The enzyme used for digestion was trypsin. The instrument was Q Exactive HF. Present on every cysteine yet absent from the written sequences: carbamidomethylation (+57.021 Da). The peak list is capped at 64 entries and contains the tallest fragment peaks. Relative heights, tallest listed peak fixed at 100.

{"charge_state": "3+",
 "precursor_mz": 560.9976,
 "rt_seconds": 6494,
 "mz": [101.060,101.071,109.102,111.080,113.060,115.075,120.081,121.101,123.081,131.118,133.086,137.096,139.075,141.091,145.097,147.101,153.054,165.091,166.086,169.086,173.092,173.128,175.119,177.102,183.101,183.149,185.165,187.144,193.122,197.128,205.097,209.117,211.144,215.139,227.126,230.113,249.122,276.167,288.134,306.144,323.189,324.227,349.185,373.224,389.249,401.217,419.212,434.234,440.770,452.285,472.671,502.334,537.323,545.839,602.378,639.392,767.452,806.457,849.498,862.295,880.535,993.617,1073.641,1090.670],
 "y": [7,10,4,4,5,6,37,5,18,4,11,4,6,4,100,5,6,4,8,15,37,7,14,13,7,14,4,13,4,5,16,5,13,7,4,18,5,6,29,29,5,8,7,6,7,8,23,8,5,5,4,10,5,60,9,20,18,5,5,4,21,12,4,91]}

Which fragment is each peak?
175.119 [y1 +R] | 276.167 [y2 +T] | 389.249 [y3 +I] | 502.334 [y4 +L] | 639.392 [y5 +H] | 767.452 [y6 +Q] | 880.535 [y7 +L] | 440.770 [y7²⁺] | 993.617 [y8 +L] | 1090.670 [y9 +P] | 545.839 [y9²⁺] | 602.378 [y10²⁺ +L] | 173.092 [b2 +TA] | 230.113 [b3 +G] | 1073.641 [y9-NH3] | 537.323 [y9-NH3²⁺] | 145.097 [a2] | 177.102 [int(GF-CO)] | 183.149 [int(LP-CO)] | 187.144 [int(TL-CO)] | 197.128 [int(TL-H2O)] | 205.097 [int(GF)] | 211.144 [int(LP)] | 215.139 [int(TL)] | 249.122 [int(FT)] | 288.134 [int(GFT-H2O)] | 306.144 [int(GFT)] | 324.227 [int(LPL)] | 452.285 [int(PLLQ)] | 101.071 [Q immonium] | 120.081 [F immonium]

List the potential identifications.
1. TAGFTLPLLQHLITR (99%)